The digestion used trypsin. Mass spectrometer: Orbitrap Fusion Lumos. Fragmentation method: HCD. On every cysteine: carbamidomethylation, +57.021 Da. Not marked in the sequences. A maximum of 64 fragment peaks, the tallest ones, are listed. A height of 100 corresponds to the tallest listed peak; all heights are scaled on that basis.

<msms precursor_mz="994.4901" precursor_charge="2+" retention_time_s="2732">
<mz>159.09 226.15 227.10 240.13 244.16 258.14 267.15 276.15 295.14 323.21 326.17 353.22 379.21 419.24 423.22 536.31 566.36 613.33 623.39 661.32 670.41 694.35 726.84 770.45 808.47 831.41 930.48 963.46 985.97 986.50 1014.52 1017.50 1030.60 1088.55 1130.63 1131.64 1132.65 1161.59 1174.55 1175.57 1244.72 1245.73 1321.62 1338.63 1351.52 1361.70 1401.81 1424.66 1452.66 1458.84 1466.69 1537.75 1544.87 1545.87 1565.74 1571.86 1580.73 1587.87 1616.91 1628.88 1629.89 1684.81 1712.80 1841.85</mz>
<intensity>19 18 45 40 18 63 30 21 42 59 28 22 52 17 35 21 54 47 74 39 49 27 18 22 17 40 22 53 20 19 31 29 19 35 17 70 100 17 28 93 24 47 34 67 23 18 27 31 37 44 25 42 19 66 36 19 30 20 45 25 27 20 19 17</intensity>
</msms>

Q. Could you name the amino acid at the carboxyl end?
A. Arginine (R)

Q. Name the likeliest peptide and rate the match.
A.
- FFLNQYSASVHSLDGFR (confidence 0.99)

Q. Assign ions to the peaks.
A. 1175.57 -> y11, 1338.63 -> y12, 258.14 -> int ASV, 379.21 -> y3, 295.14 -> b2, 240.13 -> int ASV-H2O, 831.41 -> y7, 661.32 -> y12-NH3^2, 1088.55 -> y10, 1321.62 -> y12-NH3, 1580.73 -> y14, 267.15 -> a2, 1017.50 -> y9, 694.35 -> y6, 1466.69 -> y13, 930.48 -> y8, 985.97 -> parent-NH3^2